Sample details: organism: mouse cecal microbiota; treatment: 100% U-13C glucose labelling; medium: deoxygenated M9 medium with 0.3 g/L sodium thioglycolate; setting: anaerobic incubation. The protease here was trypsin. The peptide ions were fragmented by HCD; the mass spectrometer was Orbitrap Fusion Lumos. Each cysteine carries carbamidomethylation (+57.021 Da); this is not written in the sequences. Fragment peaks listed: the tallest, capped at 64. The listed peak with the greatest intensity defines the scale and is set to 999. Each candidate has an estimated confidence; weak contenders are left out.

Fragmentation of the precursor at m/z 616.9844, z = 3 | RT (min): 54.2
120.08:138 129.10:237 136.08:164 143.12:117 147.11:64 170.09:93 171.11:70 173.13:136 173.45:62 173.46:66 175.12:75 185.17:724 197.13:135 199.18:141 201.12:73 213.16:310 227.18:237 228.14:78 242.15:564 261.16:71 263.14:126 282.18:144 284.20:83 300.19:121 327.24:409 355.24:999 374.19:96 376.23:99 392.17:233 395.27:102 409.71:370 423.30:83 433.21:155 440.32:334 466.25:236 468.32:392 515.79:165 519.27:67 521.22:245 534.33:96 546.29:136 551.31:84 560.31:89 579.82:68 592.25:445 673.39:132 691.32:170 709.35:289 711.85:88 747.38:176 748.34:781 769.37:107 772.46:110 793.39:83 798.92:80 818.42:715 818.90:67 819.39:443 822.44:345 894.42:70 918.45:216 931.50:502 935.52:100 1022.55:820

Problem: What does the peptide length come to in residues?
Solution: A total of 18 residues.

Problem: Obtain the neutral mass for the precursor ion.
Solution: A neutral mass of 1847.931 Da follows from (m/z − 1.00728) × 3.

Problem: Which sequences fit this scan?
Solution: {"NHPAVVEAIVAGVAEGCR": "99%"}

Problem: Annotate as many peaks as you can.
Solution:
175.12,y1
392.17,y3
521.22,y4
592.25,y5
691.32,y6
748.34,y7
819.39,y8
918.45,y9
519.27,b5
747.38,b7
374.19,b7++
818.42,b8
409.71,b8++
931.50,b9
466.25,b9++
515.79,b10++
551.31,b11++
579.82,b12++
228.14,int. VAG
284.20,int. AIV
355.24,int. AIVA
Probably co-isolated: LVSILYIGDNK, charge 2, m/z 617.86; its peaks: y1 147.11, b2 213.16, y2 261.16, b3 300.19, y4 433.21, y5 546.29, y6 709.35, y7 822.44, y8 935.52, y9 1022.55